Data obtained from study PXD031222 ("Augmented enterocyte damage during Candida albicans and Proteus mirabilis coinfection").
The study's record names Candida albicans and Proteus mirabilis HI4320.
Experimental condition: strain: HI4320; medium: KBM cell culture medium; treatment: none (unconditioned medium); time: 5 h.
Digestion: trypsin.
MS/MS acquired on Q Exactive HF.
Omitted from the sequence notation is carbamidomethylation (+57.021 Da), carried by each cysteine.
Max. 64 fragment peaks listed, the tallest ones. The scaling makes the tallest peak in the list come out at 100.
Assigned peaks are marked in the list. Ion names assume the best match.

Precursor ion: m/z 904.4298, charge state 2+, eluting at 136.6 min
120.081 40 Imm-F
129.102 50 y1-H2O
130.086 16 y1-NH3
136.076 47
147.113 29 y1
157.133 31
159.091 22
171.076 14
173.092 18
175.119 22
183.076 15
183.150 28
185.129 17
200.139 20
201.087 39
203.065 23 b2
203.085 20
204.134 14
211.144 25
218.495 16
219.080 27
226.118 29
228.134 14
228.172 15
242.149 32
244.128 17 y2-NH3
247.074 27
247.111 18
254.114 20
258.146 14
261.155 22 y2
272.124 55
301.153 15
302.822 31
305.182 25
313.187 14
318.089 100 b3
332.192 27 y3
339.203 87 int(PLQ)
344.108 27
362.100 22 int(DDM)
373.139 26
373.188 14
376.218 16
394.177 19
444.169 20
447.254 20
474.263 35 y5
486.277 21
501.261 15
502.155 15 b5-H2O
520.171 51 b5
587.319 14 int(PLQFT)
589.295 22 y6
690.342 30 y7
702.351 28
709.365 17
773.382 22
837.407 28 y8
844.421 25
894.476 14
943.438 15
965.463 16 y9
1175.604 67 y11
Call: SDDMALPLQFTDAAANK (confidence 99%)
Mods: none
Elemental formula: C77H122N20O28S
Error: -0.4 ppm
Share of listed intensity explained: 42%
Cleavages seen: 12 of 16
Protein: Iron-sulfur cluster insertion protein ErpA (erpA, B4EUE2)
Location: 2-18
Taxon: Proteus mirabilis